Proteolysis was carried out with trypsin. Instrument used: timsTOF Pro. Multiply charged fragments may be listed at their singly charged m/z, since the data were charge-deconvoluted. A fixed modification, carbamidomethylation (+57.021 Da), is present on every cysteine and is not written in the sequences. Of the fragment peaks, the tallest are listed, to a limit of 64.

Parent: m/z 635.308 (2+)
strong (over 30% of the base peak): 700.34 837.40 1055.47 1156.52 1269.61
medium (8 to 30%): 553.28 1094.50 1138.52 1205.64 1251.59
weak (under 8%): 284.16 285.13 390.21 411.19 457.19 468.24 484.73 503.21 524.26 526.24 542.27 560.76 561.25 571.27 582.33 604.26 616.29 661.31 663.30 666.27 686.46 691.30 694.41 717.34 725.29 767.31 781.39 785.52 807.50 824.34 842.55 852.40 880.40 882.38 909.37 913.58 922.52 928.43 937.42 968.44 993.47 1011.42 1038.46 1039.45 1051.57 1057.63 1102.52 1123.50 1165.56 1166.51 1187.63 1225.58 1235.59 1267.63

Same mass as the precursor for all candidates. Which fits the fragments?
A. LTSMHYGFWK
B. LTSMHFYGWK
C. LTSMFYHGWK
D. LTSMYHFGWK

Answer: B
Looking at matched b and y ions, we get 8 for A, 12 for B, 9 for C and 9 for D.

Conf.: 0.99
Fragment assignments: b3-H2O 284.16, int(HF) 285.13, y3 390.21, int(TSMH) 457.19, y7^2 484.73, int(SMHF) 503.21, y4 553.28, y5 700.34, b6 717.34, y6 837.40, a7 852.40, b7 880.40, b8 937.42, y7 968.44, y8 1055.47, b9 1123.50, y9-H2O 1138.52, y9 1156.52, precursor 1269.61